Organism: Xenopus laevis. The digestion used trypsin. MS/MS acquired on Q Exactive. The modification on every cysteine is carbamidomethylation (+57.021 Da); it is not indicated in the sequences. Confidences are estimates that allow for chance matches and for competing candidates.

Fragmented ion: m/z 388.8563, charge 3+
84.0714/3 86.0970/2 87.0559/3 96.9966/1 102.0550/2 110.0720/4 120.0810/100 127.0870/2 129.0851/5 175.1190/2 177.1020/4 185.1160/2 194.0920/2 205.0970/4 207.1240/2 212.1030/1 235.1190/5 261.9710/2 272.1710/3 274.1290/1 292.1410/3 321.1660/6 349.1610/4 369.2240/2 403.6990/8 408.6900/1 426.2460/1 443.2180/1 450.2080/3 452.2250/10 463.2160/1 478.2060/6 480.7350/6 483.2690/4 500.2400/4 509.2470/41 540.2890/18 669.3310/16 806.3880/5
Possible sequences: {"FGGPHEGGGPPR": 0.99}
Modified residues: none
Formula: C51H73N17O15
Theoretical neutral mass: 1163.5472 Da
Precursor error: -0.1 ppm
Matched intensity: 89%
Bonds covered: 11 of 11
Order taken from the database: none
Identified fragments:
102.0550  immonium E
110.0720  immonium H
120.0810  immonium F
175.1190  y1
177.1020  a2
185.1160  y3++
205.0970  b2
207.1240  internal-PH-CO
212.1030  internal-GGP
235.1190  internal-PH
272.1710  y2
292.1410  internal-GPH
349.1610  internal-GGPH
369.2240  y3
403.6990  y8++
426.2460  y4
443.2180  y9-H2O++
452.2250  y9++
478.2060  internal-PHEGG
480.7350  y10++
483.2690  y5
500.2400  y11-H2O++
509.2470  y11++
540.2890  y6
669.3310  y7
806.3880  y8